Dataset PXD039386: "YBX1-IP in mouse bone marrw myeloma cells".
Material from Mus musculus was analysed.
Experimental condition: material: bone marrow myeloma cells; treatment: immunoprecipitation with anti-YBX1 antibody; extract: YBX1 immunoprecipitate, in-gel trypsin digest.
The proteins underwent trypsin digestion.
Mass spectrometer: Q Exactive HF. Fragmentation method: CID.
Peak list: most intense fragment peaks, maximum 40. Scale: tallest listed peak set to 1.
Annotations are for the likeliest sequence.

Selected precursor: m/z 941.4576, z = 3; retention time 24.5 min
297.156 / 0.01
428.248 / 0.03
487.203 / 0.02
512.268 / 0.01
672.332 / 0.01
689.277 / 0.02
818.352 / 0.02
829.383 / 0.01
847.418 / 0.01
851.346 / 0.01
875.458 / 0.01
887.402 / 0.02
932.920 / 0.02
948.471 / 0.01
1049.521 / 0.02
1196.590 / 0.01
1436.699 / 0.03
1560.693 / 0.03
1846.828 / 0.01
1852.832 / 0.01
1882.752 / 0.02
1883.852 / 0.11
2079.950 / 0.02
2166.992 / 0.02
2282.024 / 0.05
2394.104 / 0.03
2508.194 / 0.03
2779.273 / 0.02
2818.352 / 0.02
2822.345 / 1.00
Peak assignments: b3-H2O+ at 297.156 | b4+ at 428.248 | y20+ at 2079.950 | y21+ at 2166.992 | y22+ at 2282.024 | y24+ at 2508.194 | parent+ at 2822.345
Match: [Carbamidomethyl]-GSIILDSGHLSTASSSDDLKGEEGSFR
Confidence in the match: doubtful, 30%
Alternatives: other (leaning, 70%)